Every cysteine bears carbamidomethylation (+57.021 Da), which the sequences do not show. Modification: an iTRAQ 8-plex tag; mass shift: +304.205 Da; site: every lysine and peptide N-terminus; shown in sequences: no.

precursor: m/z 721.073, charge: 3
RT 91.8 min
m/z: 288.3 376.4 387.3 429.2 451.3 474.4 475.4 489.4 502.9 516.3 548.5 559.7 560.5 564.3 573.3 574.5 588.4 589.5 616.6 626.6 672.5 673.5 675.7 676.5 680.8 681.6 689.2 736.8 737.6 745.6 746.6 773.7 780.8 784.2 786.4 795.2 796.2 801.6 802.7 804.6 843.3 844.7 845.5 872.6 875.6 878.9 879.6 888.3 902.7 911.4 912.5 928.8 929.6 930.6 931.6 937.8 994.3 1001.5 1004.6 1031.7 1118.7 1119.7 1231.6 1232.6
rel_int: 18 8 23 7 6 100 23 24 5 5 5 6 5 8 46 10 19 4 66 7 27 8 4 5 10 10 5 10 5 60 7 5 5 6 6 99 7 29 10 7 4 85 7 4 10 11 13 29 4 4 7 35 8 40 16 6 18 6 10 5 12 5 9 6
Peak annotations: 288.3 = y2, 387.3 = y3, 474.4 = y4, 573.3 = y5, 672.5 = y6, 801.6 = y7, 930.6 = y8, 376.4 = b1, 489.4 = b2, 588.4 = b3, 804.6 = b5, 875.6 = b6, 1004.6 = b7, 1118.7 = b8, 1231.6 = b9, 616.6 = b9²⁺, 680.8 = b10²⁺, 745.6 = b11²⁺, 795.2 = b12²⁺, 844.7 = b13²⁺, 888.3 = b14²⁺, 937.8 = b15²⁺, 994.3 = b16²⁺, 912.5 = y8-H2O, 928.8 = b15-H2O²⁺, 475.4 = y4 M+1, 574.5 = y5 M+1, 589.5 = b3 M+1, 673.5 = y6 M+1, 802.7 = y7 M+1, 931.6 = y8 M+1, 1119.7 = b8 M+1, 1232.6 = b9 M+1
Peptide: AIVESAENLEEVVSVLR (0.99)
PTMs: only the fixed ones
Bonds covered: 15 of 16

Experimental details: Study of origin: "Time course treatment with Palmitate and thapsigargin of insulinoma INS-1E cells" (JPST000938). Sample species: Rattus rattus. Sample details: material: INS-1E insulinoma cells; strain: INS-1E. The digest was prepared with trypsin. Fragmentation: CID; instrument: LTQ Orbitrap Velos. Fragment masses are of low resolution, good to about 0.5 m/z.